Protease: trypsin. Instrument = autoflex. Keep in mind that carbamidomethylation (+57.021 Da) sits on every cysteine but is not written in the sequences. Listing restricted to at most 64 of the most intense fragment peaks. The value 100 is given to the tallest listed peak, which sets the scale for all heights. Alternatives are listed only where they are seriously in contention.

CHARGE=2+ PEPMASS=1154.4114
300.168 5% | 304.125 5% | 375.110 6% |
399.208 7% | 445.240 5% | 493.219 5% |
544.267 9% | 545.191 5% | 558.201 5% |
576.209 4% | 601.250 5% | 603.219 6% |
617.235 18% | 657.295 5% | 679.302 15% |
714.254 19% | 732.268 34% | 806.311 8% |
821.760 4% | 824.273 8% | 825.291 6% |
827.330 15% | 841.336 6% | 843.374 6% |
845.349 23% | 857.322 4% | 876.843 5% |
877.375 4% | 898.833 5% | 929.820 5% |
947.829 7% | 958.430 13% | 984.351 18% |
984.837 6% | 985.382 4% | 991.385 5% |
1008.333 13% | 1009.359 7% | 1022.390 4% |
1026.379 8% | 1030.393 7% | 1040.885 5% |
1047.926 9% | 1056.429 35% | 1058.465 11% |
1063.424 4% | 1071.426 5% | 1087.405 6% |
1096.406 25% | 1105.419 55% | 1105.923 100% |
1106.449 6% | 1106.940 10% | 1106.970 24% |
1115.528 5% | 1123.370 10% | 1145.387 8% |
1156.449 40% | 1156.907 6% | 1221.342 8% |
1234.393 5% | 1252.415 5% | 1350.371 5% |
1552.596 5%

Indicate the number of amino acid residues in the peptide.
19 residues.

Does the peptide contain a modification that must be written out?
Yes, modified as follows: phosphorylation on S12 and phosphorylation on S14.

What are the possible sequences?
LEGDSDDLLEDS[+79.9663]DS[+79.9663]EEHSR
Certainty: confident, 98%
Other contenders: none close

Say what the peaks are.
399.208 = y3, 657.295 = y5, 1221.342 = y9, 1350.371 = y10, 617.235 = b6, 732.268 = b7, 845.349 = b8, 958.430 = b9, 841.336 = y7-H3PO4, 1008.333 = y8-H3PO4, 1123.370 = y9-H3PO4, 1252.415 = y10-H3PO4, 984.351 = y17-H3PO4^2+, 714.254 = b7-H2O, 827.330 = b8-H2O, 1105.419 = precursor-H3PO4^2+, 1145.387 = precursor-H2O^2+, 375.110 = internal-GDSD, 1105.923 = precursor-H3PO4^2+ isotope

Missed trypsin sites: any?
Zero missed sites.

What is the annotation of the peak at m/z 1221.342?
Peak at m/z 1221.342, assigned y9: the last 9 residues (DSDSEEHSR), charge 1+.